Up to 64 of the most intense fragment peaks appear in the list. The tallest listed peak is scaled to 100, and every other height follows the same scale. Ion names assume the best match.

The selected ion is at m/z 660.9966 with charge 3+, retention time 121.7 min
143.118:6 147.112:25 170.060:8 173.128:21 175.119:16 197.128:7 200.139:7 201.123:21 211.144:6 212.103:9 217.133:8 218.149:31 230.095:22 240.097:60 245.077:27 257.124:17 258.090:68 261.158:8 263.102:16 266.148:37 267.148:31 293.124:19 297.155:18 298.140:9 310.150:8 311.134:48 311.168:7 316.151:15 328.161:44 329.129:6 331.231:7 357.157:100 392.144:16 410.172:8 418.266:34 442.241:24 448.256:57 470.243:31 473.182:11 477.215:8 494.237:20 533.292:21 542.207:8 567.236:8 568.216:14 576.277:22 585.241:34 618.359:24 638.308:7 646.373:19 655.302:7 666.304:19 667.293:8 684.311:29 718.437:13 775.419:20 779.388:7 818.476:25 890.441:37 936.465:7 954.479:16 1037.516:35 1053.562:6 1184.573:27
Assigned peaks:
147.11 → y1 +K
218.15 → y2 +A
331.23 → y3 +I
418.27 → y4 +S
533.29 → y5 +D
267.15 → y5^2
646.37 → y6 +L
775.42 → y7 +E
890.44 → y8 +D
1037.52 → y9 +F
1184.57 → y10 +F
257.12 → b2 +(cam)-QA
328.16 → b3 +A
585.24 → b5 +PC(cam)
684.31 → b6 +V
200.14 → y2-18
201.12 → y2-17
240.10 → b2-17
310.15 → b3-18
311.13 → b3-17
567.24 → b5-18
568.22 → b5-17
666.30 → b6-18
667.29 → b6-17
779.39 → b7-18
230.10 → internal-PC(cam)-28
245.08 → internal-DE
258.09 → internal-PC(cam)
261.16 → internal-LF
263.10 → internal-FD
298.14 → internal-LDS-18
316.15 → internal-LDS
329.13 → internal-APC(cam)
357.16 → internal-PC(cam)V
392.14 → internal-FDE
410.17 → internal-FFD
470.24 → internal-PC(cam)VL
Best candidate: (cam)-QAAPC(cam)VLFFDELDSIAK, weak

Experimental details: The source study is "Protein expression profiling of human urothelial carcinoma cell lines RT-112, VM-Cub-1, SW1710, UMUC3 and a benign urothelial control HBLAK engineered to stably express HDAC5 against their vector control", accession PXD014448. Sample origin: Homo sapiens. Recorded for this sample: strain: UM-UC-3; material: cultured cells; genotype: empty vector control; health: urothelial carcinoma; medium: DMEM GlutaMAX with 10% fetal calf serum. The digesting enzyme was trypsin. Which instrument and fragmentation? Q Exactive and HCD.